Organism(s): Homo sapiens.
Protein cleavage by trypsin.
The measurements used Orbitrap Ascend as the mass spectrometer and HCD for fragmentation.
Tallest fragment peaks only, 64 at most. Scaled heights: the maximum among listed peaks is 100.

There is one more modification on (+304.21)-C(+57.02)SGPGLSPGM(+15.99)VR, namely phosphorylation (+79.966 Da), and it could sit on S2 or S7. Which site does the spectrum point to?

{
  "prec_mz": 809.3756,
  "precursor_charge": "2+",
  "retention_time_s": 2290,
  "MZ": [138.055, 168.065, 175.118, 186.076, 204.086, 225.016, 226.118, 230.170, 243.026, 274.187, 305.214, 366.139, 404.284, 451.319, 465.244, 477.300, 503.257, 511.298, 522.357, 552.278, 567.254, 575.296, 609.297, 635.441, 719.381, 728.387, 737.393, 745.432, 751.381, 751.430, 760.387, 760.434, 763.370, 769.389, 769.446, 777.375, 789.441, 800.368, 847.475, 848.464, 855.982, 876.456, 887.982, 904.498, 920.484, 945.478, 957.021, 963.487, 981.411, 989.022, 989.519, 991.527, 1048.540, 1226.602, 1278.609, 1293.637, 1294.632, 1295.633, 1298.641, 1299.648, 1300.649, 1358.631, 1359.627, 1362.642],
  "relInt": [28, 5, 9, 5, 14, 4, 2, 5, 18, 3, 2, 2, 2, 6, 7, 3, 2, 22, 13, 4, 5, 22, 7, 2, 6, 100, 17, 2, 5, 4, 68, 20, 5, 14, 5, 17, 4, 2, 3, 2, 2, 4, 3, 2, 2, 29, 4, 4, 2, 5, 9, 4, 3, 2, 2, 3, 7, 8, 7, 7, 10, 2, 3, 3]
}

The modification lies on S7, hence (+304.21)-C(+57.02)SGPGLS(+79.97)PGM(+15.99)VR. Modification at S7 explains b3 at 609.297, b5 at 763.370 and b6 at 876.456; modification at S2 does not.

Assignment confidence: confident
Peak labels:
- 175.118: y1
- 274.187: y2
- 305.214: intact tag
- 465.244: b1
- 511.298: y5-CH4SO
- 552.278: b2
- 575.296: y5
- 609.297: b3
- 760.387: precursor-H3PO4++
- 763.370: b5
- 777.375: precursor-CH4SO++
- 800.368: precursor-H2O++
- 848.464: a6
- 876.456: b6
- 945.478: b7-H3PO4